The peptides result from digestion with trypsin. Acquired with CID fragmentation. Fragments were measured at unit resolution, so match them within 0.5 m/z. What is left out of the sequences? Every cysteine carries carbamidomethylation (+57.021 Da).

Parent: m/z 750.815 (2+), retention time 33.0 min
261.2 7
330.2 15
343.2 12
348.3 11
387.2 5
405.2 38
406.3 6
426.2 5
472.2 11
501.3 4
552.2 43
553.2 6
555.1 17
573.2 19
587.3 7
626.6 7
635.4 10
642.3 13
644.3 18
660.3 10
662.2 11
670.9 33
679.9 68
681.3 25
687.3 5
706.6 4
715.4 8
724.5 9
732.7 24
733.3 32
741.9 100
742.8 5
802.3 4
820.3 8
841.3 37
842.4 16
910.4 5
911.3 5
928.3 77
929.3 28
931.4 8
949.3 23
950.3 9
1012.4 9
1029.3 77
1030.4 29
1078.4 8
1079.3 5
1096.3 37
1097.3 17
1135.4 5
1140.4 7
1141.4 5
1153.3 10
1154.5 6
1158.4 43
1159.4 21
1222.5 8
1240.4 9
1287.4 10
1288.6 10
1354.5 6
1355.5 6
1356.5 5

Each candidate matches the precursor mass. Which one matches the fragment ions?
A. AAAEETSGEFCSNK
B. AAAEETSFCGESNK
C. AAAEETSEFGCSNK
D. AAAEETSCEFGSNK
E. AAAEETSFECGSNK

Answer: D (AAAEETSCEFGSNK). Match counts for b and y ions: 17 for A, 17 for B, 17 for C, 23 for D and 19 for E.

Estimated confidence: 99%
Ions assigned:
261.2	y2
348.3	y3
405.2	y4
552.2	y5
681.3	y6
841.3	y7
928.3	y8
1029.3	y9
1158.4	y10
1287.4	y11
644.3	y11++
679.9	y12++
715.4	y13++
343.2	b4
472.2	b5
573.2	b6
660.3	b7
820.3	b8
949.3	b9
1096.3	b10
1153.3	b11
1240.4	b12
1354.5	b13
330.2	y3-H2O
387.2	y4-H2O
910.4	y8-H2O
911.3	y8-NH3
1012.4	y9-NH3
1140.4	y10-H2O
635.4	y11-H2O++
670.9	y12-H2O++
555.1	b6-H2O
642.3	b7-H2O
802.3	b8-H2O
931.4	b9-H2O
1078.4	b10-H2O
1135.4	b11-H2O
1222.5	b12-H2O
741.9	p-H2O++
406.3	y4 isotope
553.2	y5 isotope
842.4	y7 isotope
929.3	y8 isotope
950.3	b9 isotope
1030.4	y9 isotope
1079.3	b10-H2O isotope
1097.3	b10 isotope
1154.5	b11 isotope
1159.4	y10 isotope
1288.6	y11 isotope
1355.5	b13 isotope